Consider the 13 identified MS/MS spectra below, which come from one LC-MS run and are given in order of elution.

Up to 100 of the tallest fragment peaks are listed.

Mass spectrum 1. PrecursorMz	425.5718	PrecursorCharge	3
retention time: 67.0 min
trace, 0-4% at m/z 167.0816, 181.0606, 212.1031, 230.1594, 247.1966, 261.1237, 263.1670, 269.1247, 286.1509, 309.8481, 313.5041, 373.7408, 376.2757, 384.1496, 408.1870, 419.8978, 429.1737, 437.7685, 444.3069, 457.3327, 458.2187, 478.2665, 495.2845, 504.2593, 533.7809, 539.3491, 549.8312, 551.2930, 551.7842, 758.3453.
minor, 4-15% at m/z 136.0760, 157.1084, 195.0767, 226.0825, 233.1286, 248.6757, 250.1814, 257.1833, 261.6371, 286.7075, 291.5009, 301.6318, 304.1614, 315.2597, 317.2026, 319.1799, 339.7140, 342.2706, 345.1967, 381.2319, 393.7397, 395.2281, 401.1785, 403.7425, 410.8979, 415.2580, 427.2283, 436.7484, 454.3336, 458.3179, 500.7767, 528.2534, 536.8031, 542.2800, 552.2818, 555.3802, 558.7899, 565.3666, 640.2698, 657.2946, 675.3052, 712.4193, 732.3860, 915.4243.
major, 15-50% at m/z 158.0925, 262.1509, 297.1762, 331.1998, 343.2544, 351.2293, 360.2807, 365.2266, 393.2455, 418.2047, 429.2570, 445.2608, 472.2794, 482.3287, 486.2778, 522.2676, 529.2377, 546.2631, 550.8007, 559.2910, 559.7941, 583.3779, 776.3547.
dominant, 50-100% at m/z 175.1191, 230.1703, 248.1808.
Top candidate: (+229.16)-LRTEQNER
Confidence in the match: 0.99
Precursor error: -0.5 ppm | Precursor neutral mass: 1273.694 Da
Identified fragments: 175.12 y1, 230.17 cleaved tag, 482.33 b2-NH3, 486.28 b6++, 418.20 y3, 546.26 y4, 776.35 y6, 583.38 b3-NH3, 158.09 y1-NH3, 529.24 y4-NH3, 343.25 b1, 365.23 b4++, 550.80 b7++, 429.26 b5++, 712.42 b4-NH3, 675.31 y5, 250.18 b2++, 315.26 a1, 304.16 y2, 401.18 y3-NH3, 542.28 b7-NH3++, 657.29 y5-H2O, 528.25 y4-H2O, 915.42 y7-NH3, 157.11 y1-H2O, 419.90 precursor-NH3+++, 286.15 y2-H2O, 458.22 y7-NH3++, 758.35 y6-H2O

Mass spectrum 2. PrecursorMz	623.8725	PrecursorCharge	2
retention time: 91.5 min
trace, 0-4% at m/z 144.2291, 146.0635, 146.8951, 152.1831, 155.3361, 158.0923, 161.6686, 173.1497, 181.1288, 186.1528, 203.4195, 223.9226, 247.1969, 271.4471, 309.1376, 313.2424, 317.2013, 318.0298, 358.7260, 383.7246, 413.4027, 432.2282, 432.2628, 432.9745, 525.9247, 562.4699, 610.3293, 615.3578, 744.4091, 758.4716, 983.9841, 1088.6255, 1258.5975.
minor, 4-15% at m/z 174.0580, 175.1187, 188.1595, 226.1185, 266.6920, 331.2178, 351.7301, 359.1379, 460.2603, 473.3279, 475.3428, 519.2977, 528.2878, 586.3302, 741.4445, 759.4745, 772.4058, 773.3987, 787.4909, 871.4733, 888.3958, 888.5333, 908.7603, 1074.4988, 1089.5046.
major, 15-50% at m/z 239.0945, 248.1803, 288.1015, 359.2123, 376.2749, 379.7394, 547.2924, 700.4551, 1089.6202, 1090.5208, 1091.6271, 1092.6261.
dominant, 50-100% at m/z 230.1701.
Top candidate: (+229.16)-ETSPQVK(+229.16)
Confidence in the match: 0.95
Precursor error: -2.4 ppm | Precursor neutral mass: 1245.730 Da
Identified fragments: 230.17 cleaved tag, 376.27 y1, 700.46 y4, 359.21 b1, 547.29 b3, 888.53 y6, 331.22 a1, 475.34 y2, 772.41 b5, 871.47 b6, 787.49 y5, 460.26 b2, 519.30 a3, 744.41 a5, 615.36 precursor-NH3++, 432.26 a2

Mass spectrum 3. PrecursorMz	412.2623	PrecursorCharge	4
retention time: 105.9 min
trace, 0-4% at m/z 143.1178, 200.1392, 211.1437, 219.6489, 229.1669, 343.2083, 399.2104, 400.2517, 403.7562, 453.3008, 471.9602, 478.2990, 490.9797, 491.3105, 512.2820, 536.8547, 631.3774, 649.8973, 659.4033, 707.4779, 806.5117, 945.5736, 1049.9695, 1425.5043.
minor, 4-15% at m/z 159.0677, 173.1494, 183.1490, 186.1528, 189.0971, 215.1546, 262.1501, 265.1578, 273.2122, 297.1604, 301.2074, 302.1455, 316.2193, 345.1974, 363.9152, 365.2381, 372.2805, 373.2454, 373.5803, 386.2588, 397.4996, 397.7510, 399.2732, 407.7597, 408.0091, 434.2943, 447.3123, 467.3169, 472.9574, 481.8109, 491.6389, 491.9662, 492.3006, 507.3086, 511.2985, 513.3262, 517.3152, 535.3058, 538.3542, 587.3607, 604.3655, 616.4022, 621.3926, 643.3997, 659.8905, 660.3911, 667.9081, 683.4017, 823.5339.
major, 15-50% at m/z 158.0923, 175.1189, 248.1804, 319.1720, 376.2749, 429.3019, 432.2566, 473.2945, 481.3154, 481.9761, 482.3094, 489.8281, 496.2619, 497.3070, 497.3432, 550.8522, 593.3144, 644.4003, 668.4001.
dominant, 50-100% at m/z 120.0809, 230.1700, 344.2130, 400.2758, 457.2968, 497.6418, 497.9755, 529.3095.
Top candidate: (+229.16)-NIFK(+229.16)RPLGSR
Confidence in the match: 0.99
Precursor error: +0.5 ppm | Precursor neutral mass: 1645.020 Da
Identified fragments: 529.31 y5, 230.17 cleaved tag, 457.30 b2, 120.08 immonium F, 344.21 b1, 175.12 y1, 319.17 y3, 432.26 y4, 429.30 a2, 481.32 b4++, 550.85 b5-NH3++, 158.09 y1-NH3, 604.37 b3, 302.15 y3-NH3, 265.16 y5++, 513.33 y7-NH3++, 407.76 precursor-H2O++++, 511.30 y5-H2O, 373.58 b5+++ M+1, 373.25 b5+++, 408.01 precursor-NH3++++, 643.40 y9-NH3++, 316.22 a1, 262.15 y2, 343.21 y6++, 491.31 b9+++, 512.28 y5-NH3

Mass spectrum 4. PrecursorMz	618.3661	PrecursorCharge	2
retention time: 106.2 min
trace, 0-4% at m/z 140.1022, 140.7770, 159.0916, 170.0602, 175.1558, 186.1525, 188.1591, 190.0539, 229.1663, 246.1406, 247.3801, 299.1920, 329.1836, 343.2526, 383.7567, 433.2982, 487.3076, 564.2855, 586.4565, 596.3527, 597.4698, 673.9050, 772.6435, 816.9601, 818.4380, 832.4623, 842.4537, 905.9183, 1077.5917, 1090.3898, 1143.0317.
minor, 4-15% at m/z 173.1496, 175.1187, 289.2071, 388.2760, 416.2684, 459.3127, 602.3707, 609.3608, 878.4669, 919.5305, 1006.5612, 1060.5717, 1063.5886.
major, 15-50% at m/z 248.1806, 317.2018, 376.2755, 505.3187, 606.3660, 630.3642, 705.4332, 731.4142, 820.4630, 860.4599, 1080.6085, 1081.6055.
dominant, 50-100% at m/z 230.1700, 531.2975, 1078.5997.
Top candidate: (+229.16)-SVDVTEK(+229.16)
Confidence in the match: 0.99
Precursor error: +0.1 ppm | Precursor neutral mass: 1234.718 Da
Identified fragments: 531.30 b3, 230.17 cleaved tag, 376.28 y1, 606.37 y3, 705.43 y4, 317.20 b1, 630.36 b4, 820.46 y5, 731.41 b5, 505.32 y2, 860.46 b6, 289.21 a1, 609.36 precursor-H2O++, 416.27 b2, 388.28 a2, 919.53 y6, 602.37 a4, 487.31 y2-H2O, 842.45 b6-H2O, 832.46 a6

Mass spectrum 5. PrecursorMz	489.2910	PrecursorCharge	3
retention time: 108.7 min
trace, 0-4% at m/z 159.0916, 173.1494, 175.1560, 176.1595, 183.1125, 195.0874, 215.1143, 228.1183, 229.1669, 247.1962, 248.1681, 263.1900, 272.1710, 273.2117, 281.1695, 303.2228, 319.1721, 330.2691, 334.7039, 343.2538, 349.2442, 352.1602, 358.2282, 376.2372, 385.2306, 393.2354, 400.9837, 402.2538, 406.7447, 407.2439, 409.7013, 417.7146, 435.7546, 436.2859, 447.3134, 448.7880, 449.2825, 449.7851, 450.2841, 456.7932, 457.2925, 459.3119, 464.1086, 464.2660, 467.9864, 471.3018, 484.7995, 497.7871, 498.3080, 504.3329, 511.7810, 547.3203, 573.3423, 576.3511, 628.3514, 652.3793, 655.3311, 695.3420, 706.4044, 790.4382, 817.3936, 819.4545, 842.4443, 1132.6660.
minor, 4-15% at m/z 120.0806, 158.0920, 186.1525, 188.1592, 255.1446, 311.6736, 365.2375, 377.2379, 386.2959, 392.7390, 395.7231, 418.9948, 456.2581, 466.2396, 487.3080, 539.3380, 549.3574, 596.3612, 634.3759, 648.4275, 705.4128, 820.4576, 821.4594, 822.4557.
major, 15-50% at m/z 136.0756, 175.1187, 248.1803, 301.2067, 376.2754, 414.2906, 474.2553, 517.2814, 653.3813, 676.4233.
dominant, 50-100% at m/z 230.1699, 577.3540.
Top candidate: (+229.16)-ALYVHGGYK(+229.16)
Confidence in the match: 0.99
Precursor error: +1.2 ppm | Precursor neutral mass: 1464.851 Da
Identified fragments: 230.17 cleaved tag, 577.35 b3, 653.38 y4, 414.29 b2, 376.28 y1, 676.42 b4, 136.08 immonium Y, 301.21 b1, 596.36 y3, 549.36 a3, 395.72 y5++, 648.43 a4, 539.34 y2, 386.30 a2, 790.44 y5, 195.09 int(HG), 407.24 b5++, 273.21 a1, 464.27 b7++, 435.75 b6++

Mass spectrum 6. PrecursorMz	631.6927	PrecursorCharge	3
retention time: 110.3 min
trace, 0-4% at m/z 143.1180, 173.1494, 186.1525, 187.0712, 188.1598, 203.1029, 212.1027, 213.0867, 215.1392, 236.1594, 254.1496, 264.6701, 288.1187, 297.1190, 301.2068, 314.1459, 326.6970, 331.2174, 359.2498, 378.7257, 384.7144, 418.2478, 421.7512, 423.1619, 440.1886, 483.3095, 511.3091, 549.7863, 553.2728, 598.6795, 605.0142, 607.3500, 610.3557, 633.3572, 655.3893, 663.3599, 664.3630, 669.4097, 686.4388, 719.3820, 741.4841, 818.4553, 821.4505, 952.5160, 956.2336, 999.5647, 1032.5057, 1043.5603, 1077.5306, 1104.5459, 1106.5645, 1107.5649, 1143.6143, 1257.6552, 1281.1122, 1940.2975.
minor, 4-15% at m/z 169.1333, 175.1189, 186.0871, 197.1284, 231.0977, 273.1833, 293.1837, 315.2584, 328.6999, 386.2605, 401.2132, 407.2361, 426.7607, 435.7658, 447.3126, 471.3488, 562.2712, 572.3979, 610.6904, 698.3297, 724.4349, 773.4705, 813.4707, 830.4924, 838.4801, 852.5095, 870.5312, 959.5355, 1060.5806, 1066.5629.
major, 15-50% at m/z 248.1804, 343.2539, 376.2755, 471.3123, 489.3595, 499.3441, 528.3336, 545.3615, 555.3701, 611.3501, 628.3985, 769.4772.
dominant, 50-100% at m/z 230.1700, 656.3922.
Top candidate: (+229.16)-LQGQITEGSNM(+15.99)IK(+229.16)
Confidence in the match: 0.90
Precursor error: +6.3 ppm | Precursor neutral mass: 1892.056 Da
Identified fragments: 656.39 b4, 230.17 cleaved tag, 376.28 y1, 769.48 b5, 471.31 b2, 528.33 b3, 628.40 a4, 489.36 y2, 343.25 b1, 830.49 y6-CH4SO, 870.53 b6, 1060.58 y8-CH4SO, 959.54 y7-CH4SO, 471.35 y2-H2O, 315.26 a1, 773.47 y5-CH4SO, 852.51 b6-H2O, 572.40 y3-CH4SO, 999.56 b7, 610.36 precursor-CH4SO+++, 359.25 y1-NH3, 1107.56 y8-H2O M+1, 1143.61 b9, 741.48 a5, 1106.56 y8-H2O, 1257.66 b10, 288.12 int(TEG), 686.44 y4-CH4SO, 314.15 int(QGQ), 511.31 b3-NH3

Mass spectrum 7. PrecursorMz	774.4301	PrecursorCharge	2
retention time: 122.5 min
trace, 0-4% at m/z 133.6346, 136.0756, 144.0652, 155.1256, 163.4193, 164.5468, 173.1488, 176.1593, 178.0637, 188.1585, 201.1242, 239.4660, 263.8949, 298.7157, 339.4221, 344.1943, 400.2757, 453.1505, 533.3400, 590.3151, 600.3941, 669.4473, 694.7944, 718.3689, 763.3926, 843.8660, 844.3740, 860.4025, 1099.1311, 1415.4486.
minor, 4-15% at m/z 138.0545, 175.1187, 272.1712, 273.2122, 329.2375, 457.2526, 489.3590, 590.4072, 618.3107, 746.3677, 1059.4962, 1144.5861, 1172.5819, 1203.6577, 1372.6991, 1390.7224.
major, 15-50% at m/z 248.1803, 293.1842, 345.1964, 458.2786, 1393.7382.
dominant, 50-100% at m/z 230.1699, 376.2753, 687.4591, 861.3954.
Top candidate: (+229.16)-DLC(+57.02)QDPTIK(+229.16)
Confidence in the match: 0.99
Precursor error: +1.7 ppm | Precursor neutral mass: 1546.846 Da
Identified fragments: 687.46 y4, 861.40 b5, 230.17 cleaved tag, 376.28 y1, 345.20 b1, 458.28 b2, 489.36 y2, 746.37 b4, 618.31 b3, 590.41 y3, 1144.59 a8, 1059.50 b7, 1203.66 y8, 1172.58 b8, 844.37 b5-NH3, 590.32 a3, 669.45 y4-H2O

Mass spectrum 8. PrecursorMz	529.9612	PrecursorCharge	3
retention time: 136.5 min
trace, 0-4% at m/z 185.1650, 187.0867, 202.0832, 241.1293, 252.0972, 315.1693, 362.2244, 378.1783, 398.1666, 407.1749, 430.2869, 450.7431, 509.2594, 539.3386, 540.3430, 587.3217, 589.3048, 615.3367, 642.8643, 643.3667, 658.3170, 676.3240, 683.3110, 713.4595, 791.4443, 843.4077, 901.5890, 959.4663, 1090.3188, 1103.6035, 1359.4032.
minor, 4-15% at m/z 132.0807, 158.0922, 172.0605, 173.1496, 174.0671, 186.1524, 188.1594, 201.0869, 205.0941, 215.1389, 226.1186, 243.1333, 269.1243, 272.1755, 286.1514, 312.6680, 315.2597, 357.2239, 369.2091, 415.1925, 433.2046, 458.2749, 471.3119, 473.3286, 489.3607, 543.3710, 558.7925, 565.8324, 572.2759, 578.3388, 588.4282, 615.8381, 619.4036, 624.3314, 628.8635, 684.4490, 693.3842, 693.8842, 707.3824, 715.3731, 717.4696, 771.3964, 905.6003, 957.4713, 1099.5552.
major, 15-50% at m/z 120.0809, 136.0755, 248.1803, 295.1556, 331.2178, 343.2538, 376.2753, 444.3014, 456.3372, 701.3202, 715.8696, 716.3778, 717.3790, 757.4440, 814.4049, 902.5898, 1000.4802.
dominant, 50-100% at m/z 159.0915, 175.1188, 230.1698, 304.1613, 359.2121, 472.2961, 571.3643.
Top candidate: (+229.16)-EIVWLEREER
Confidence in the match: 0.99
Precursor error: -0.1 ppm | Precursor neutral mass: 1586.862 Da
Identified fragments: 472.30 b2, 159.09 immonium W, 571.36 b3, 230.17 cleaved tag, 175.12 y1, 359.21 b1, 304.16 y2, 814.40 y6-NH3, 701.32 y5-NH3, 757.44 b4, 1000.48 y7-NH3, 444.30 a2, 331.22 a1, 295.16 y4++, 572.28 y4-NH3, 433.20 y3, 543.37 a3, 158.09 y1-NH3, 415.19 y3-H2O, 286.15 y2-H2O, 578.34 b7++, 707.38 b9++, 215.14 int(LE-CO), 243.13 int(LE), 558.79 y8++, 1099.56 y8-NH3, 615.34 y9++, 509.26 y7++, 643.37 b8++ M+1, 589.30 y4, 642.86 b8++

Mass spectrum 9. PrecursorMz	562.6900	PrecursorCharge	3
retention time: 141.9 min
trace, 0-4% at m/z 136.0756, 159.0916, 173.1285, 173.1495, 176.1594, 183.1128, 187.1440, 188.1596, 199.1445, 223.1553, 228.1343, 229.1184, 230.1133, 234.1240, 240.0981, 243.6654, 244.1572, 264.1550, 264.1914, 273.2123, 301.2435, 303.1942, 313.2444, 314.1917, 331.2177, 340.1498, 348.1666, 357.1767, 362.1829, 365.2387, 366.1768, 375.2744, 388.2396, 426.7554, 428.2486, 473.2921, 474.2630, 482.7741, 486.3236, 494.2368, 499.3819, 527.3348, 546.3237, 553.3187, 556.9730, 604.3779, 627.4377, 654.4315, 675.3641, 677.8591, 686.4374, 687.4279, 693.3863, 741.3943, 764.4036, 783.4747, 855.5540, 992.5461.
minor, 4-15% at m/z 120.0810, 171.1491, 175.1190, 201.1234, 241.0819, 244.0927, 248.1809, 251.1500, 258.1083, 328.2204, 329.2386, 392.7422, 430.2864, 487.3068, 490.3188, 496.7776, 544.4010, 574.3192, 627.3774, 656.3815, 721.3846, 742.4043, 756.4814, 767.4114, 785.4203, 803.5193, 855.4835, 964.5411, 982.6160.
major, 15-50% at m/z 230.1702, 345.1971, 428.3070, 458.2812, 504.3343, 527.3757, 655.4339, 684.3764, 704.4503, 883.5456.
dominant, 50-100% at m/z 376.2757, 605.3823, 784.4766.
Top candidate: (+229.16)-VVVQEVVVTQK(+229.16)
Confidence in the match: 0.99
Precursor error: -0.7 ppm | Precursor neutral mass: 1685.048 Da
Identified fragments: 784.48 b5, 605.38 y3, 376.28 y1, 527.38 b3, 230.17 cleaved tag, 655.43 b4, 428.31 b2, 883.55 b6, 704.45 y4, 504.33 y2, 329.24 b1, 803.52 y5, 756.48 a5, 487.31 y2-NH3, 982.62 b7, 258.11 int(QE), 171.15 int(VV-CO), 201.12 int(VT), 183.11 int(VT-H2O), 228.13 int(VQ), 199.14 int(VV), 486.32 y2-H2O, 357.18 int(VQE), 627.44 a4, 230.11 int(TQ), 303.19 y3++, 686.44 y4-H2O, 173.13 int(VT-CO), 244.16 y2-NH3++, 301.24 a1, 499.38 a3, 428.25 int(VVTQ), 855.55 a6, 229.12 int(EV), 240.10 int(QE-H2O), 687.43 y4-NH3

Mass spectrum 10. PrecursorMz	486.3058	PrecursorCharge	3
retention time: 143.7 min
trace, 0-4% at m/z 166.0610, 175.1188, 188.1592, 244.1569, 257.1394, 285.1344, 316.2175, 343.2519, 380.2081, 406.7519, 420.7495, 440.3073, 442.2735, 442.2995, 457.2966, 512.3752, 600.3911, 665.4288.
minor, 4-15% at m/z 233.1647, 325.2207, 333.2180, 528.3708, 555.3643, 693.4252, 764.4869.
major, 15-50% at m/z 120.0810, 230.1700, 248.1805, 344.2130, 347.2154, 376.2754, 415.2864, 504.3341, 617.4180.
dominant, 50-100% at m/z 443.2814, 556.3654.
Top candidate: (+229.16)-NVLHFLQK(+229.16)
Confidence in the match: 0.99
Precursor error: -0.8 ppm | Precursor neutral mass: 1455.896 Da
Identified fragments: 556.37 b3, 443.28 b2, 504.33 y2, 376.28 y1, 230.17 cleaved tag, 347.22 b4++, 617.42 y3, 120.08 immonium F, 344.21 b1, 415.29 a2, 693.43 b4, 764.49 y4, 528.37 a3, 285.13 int(HF), 420.75 b5++, 257.14 int(HF-CO), 665.43 a4, 316.22 a1, 244.16 y2-NH3++, 600.39 y3-NH3

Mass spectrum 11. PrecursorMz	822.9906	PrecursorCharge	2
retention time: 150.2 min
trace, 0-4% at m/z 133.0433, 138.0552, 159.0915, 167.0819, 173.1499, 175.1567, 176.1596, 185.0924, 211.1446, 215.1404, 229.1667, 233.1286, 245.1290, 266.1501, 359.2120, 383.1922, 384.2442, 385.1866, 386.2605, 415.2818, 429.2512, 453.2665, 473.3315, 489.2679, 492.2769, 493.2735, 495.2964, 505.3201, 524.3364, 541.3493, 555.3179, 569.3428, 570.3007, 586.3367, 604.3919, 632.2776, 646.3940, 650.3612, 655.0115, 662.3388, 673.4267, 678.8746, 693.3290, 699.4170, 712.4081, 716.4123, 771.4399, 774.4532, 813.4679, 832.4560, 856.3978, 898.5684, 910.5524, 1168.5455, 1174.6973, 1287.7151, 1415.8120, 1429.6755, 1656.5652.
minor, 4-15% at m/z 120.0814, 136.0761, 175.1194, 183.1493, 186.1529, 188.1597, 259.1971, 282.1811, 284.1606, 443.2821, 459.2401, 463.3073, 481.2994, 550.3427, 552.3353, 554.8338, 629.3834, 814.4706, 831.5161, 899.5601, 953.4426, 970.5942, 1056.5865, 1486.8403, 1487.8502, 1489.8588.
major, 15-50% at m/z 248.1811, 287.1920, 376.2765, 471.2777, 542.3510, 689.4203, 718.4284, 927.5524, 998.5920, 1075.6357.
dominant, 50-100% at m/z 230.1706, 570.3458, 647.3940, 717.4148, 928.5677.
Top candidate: (+229.16)-GPSVFPLAPSSK(+229.16)
Confidence in the match: 0.99
Precursor error: +0.9 ppm | Precursor neutral mass: 1643.967 Da
Identified fragments: 647.39 y4, 230.17 cleaved tag, 570.35 b4, 717.41 b5, 928.57 y7, 542.35 a4, 718.43 y5, 927.55 b7, 376.28 y1, 471.28 b3, 287.19 b1, 689.42 a5, 998.59 b8, 1075.64 y8, 463.31 y2, 443.28 a3, 120.08 immonium F, 899.56 a7, 552.34 b4-H2O, 814.47 b6, 970.59 a8, 550.34 y3, 831.52 y6, 259.20 a1, 284.16 int(PSV), 183.15 int(PL-CO), 282.18 int(PLA), 629.38 y4-H2O, 211.14 int(PL), 167.08 int(PS-H2O), 185.09 int(PS), 453.27 b3-H2O, 384.24 b2, 910.55 y7-H2O, 429.25 int(FPLA), 1174.70 y9, 245.13 int(FP), 266.15 int(PSV-H2O)

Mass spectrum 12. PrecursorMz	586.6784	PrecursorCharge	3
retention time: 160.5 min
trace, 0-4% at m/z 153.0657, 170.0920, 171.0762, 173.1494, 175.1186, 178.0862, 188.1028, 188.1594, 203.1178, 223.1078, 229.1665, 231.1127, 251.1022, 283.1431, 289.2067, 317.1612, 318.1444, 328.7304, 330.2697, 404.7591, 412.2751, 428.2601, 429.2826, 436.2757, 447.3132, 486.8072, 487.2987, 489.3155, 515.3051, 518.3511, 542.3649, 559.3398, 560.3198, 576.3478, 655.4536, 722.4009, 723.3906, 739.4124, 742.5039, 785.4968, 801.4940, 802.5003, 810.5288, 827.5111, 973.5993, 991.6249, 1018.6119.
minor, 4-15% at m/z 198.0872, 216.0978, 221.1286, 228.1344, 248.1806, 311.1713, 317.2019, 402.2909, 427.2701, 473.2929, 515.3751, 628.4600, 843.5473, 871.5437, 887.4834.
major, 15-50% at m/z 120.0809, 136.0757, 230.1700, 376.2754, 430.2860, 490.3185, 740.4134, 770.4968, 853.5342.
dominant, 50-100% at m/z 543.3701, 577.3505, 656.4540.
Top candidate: (+229.16)-SLIINTFYSNK(+229.16)
Confidence in the match: 0.99
Precursor error: +0.3 ppm | Precursor neutral mass: 1757.013 Da
Identified fragments: 543.37 b3, 577.35 y3, 656.45 b4, 430.29 b2, 230.17 cleaved tag, 120.08 immonium F, 740.41 y4, 770.50 b5, 136.08 immonium Y, 490.32 y2, 376.28 y1, 853.53 b6-H2O, 515.38 a3, 317.20 b1, 871.54 b6, 198.09 int(NT-H2O), 402.29 a2, 473.29 y2-NH3, 228.13 int(IN), 216.10 int(NT), 887.48 y5, 843.55 a6, 628.46 a4, 412.28 b2-H2O, 722.40 y4-H2O, 223.11 int(YS-CO), 560.32 y3-NH3, 742.50 a5, 1018.61 b7, 188.10 int(NT-CO), 723.39 y4-NH3, 559.34 y3-H2O, 289.21 a1, 251.10 int(YS)

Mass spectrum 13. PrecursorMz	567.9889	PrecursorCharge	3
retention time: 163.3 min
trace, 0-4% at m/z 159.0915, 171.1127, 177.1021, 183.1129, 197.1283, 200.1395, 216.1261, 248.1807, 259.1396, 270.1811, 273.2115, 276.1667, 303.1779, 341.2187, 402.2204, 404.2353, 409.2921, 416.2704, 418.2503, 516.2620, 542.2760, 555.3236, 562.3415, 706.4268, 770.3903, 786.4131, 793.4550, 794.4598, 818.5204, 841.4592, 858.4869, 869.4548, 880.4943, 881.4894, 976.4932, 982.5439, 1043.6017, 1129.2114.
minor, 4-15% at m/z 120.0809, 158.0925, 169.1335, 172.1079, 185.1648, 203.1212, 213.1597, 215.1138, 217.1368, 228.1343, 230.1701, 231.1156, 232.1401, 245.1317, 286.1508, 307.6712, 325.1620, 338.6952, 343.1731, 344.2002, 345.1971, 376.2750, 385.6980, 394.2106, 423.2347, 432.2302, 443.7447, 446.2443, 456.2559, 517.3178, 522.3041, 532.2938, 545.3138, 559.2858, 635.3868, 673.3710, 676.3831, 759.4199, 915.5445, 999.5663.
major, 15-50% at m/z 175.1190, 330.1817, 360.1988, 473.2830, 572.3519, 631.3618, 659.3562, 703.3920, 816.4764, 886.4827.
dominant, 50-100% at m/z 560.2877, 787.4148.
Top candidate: (+229.16)-DTNVQVLMVLGAGR
Confidence in the match: 0.99
Precursor error: +0.1 ppm | Precursor neutral mass: 1700.945 Da
Identified fragments: 560.29 b3, 787.41 b5, 703.39 y7, 360.20 y4, 659.36 b4, 473.28 y5, 816.48 y8, 572.35 y6, 886.48 b6, 631.36 a4, 175.12 y1, 915.54 y9, 345.20 b1, 446.24 b2, 215.11 y2-NH3, 158.09 y1-NH3, 759.42 a5, 230.17 cleaved tag, 245.13 int(LM), 532.29 a3, 999.57 b7, 456.26 y5-NH3, 343.17 y4-NH3, 213.16 int(VL), 203.12 int(MV-CO), 286.15 y3-NH3, 344.20 int(VLM), 217.14 int(LM-CO), 228.13 int(VQ), 185.16 int(VL-CO), 231.12 int(MV), 522.30 y10++, 232.14 y2, 270.18 int(VLG), 303.18 y3, 869.45 b6-NH3, 542.28 b3-H2O, 418.25 a2, 341.22 int(QVL), 858.49 a6, 1043.60 y10, 171.11 int(LG), 770.39 b5-NH3, 982.54 b7-NH3, 200.14 int(VQ-CO), 555.32 y6-NH3

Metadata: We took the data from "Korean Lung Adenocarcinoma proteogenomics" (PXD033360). The material is from Homo sapiens. Conditions of this sample: material: lung tissue; clinical group: never-smoker lung adenocarcinoma without EGFR or ALK alteration; extract: tryptic peptides, high-pH reversed-phase fraction, global proteome; fraction: 8. The sample was digested using trypsin. Note that the data were acquired on Q Exactive with HCD fragmentation.